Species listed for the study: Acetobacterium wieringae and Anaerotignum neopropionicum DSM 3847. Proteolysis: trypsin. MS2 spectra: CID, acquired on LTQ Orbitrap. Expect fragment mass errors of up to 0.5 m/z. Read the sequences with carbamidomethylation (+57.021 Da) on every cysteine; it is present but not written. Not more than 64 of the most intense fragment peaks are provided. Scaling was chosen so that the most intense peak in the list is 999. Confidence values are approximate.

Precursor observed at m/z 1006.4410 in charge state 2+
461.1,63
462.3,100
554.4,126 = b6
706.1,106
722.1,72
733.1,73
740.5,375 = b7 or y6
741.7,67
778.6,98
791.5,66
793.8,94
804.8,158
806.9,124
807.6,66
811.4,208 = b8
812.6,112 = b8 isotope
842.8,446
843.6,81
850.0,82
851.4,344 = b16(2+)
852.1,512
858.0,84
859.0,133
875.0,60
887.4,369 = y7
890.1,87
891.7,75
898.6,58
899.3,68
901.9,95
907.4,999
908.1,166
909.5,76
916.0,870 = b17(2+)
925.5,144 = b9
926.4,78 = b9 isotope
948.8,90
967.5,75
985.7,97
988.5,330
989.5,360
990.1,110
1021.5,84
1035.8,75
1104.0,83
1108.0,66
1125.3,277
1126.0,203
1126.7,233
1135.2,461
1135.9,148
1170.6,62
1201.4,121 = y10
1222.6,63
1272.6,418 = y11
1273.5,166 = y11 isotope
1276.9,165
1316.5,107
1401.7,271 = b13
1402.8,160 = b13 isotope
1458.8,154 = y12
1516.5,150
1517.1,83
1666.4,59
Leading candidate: DGRGPAWANSLFEDNAEY, probability 0.99
Modifications: none
Molecular formula: C88H122N24O31
Bonds covered: 8 of 17
Specificity: one end was not made by the enzyme